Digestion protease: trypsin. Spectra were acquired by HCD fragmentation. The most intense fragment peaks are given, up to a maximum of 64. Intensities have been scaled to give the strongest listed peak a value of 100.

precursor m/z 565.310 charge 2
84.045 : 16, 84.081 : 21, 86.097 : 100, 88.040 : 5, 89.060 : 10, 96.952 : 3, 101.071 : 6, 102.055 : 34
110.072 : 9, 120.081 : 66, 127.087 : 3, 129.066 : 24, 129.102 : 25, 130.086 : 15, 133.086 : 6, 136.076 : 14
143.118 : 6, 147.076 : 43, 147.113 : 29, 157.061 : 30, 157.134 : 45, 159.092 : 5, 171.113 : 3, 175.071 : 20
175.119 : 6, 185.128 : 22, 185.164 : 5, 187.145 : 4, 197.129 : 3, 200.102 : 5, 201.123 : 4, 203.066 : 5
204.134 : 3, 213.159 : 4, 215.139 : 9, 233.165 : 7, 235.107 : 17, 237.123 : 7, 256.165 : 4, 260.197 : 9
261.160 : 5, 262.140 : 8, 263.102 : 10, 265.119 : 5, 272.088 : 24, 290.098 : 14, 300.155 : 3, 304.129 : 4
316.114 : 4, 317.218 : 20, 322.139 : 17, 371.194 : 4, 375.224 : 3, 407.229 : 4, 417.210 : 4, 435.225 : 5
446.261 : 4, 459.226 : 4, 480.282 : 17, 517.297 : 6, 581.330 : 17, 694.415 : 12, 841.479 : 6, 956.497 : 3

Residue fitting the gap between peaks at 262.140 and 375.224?
The gap equals 113.084 and corresponds to leucine or isoleucine (L/I), which has a residue mass of 113.084.

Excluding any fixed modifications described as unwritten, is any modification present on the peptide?
No, none.

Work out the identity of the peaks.
147.11 is y_1 +K; 262.14 is y_2 +D; 375.22 is y_3 +I; 446.26 is y_4 +A; 517.30 is y_5 +A; 185.13 is b_2 +AL; 129.10 is y_1-H2O; 130.09 is y_1-NH3; 157.13 is a_2; 256.17 is int AIA; 300.16 is int DAI; 316.11 is int EDA; 371.19 is int DAIA; 84.05 is E-H2O immonium; 84.08 is K-NH3 immonium; 86.10 is L/I immonium; 88.04 is D immonium; 102.06 is E immonium

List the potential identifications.
ALEDAIAAIDK
Conf.: 99%
Other candidates: -
Likely co-fragmented peptide: SSDFLTYGLK (2+, m/z 565.79): 175.07 is b_2; 260.20 is y_2; 290.10 is b_3; 317.22 is y_3; 480.28 is y_4; 581.33 is y_5; 694.42 is y_6; 841.48 is y_7